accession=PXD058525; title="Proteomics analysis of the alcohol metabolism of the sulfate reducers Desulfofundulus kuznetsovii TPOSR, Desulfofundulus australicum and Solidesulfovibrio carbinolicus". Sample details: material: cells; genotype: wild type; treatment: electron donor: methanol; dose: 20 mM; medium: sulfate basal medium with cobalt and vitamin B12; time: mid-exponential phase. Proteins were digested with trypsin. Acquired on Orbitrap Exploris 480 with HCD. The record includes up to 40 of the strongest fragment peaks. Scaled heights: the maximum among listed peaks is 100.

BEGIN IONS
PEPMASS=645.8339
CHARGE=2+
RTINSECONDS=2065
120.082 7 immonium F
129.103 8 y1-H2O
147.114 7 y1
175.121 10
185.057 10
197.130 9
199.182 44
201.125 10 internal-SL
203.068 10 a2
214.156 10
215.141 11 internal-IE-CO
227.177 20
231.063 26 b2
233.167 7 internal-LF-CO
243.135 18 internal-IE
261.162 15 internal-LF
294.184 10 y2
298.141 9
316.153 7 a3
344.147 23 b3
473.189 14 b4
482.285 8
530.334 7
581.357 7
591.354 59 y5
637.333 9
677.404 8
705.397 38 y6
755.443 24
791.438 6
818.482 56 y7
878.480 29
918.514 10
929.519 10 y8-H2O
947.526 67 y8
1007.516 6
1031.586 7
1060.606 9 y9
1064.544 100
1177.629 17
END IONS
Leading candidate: DDIELNPSLFK (very strong)
PTMs: none
Share of listed intensity explained: 54%
Observed mass: 1289.653 Da
Order taken from the database: P7-L9
Likely also present: ILGESNFELLR [z=2] - y1 at 175.121 | b2 at 227.177 | y4 at 530.334 | y5 at 677.404 | y7 at 878.480 | y8 at 1007.516 | y9 at 1064.544 | y10 at 1177.629